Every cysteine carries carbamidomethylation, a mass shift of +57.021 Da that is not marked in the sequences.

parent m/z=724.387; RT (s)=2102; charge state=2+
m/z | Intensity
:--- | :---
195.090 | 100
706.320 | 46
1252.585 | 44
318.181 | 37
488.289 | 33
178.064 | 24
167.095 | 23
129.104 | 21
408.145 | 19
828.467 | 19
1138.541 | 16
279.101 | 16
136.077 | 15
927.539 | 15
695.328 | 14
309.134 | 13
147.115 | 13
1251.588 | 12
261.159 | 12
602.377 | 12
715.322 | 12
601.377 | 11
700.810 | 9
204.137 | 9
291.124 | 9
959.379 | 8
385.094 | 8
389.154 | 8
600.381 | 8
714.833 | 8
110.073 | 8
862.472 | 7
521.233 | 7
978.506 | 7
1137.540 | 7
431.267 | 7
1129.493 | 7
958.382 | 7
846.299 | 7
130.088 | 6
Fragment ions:
  147.12 y1
  600.38 y5
  828.47 y7
  927.54 y8
  279.10 b2
  408.15 b3
  521.23 b4
  129.10 y1-H2O
  130.09 y1-NH3
  136.08 imm. Y
Rank 1: YDELVNNPDIKK (confidence 99%)
Mods: none; Molecular formula: C64H102N16O22; Bonds covered: 6 of 11; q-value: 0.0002; Protein match: Ribonucleoside-diphosphate reductase (nrdE, A0AAW9JVT6); Precursor neutral mass: 1446.759 Da; Order not fixed by the main ion series: Y1-D2, P8-K11

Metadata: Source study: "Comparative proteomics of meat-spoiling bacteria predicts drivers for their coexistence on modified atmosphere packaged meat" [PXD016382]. Proteins were subjected to digestion with trypsin. Note that the data were acquired on Q Exactive HF-X with HCD fragmentation.